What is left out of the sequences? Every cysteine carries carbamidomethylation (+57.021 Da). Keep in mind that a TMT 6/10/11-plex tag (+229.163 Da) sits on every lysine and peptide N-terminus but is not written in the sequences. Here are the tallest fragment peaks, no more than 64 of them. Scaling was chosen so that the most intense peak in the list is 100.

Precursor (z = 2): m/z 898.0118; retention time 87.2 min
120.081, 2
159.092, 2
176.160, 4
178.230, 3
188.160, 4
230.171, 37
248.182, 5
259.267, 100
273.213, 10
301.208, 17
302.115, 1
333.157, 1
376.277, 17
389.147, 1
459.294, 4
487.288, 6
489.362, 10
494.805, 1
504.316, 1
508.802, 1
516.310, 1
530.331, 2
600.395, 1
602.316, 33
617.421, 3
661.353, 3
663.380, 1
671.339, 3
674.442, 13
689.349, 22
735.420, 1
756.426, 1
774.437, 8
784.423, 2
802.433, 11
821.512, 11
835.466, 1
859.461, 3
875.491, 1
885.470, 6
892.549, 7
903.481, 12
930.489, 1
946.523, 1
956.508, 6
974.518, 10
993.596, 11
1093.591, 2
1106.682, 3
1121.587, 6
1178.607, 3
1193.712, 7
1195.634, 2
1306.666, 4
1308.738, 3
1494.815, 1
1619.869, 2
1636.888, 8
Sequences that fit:
* AWDSITAFGQLK | confident, 99%
Mods: only the fixed ones
Chemical formula: C78[13C]8H133N17[15N]2O22
Monoisotopic mass: 1794.0082 Da
Mass error: +0.5 ppm
Matched intensity: 68%
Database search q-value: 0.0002
Source protein: Methionine--tRNA ligase (metG, P37465)
Location: 498-509
Taxon: Bacillus subtilis
Fragment ions:
y1 376.28
y2 489.36
y3 617.42
y4 674.44
y5 821.51
y6 892.55
y7 993.60
y8 1106.68
y9 1193.71
y10 1308.74
y11 1494.82
b1 301.21
b2 487.29
b3 602.32
b4 689.35
b5 802.43
b6 903.48
b7 974.52
b8 1121.59
b9 1178.61
b10 1306.67
y3-NH3 600.40
b4-H2O 671.34
b5-H2O 784.42
b6-H2O 885.47
b7-H2O 956.51
a1 273.21
a2 459.29
a4 661.35
a5 774.44
a6 875.49
a7 946.52
a8 1093.59
internal WD 302.12
internal FGQ 333.16
internal WDS 389.15
imm F 120.08
imm W 159.09
cleaved tag 230.17

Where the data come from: Sample source (organism): Bacillus subtilis PY79. Recorded for this sample: strain: PY79; material: mature spores; extract: high pH reversed-phase peptide fraction; fraction: 7. Enzymatic digestion was performed using trypsin. MS/MS acquired on Orbitrap Fusion.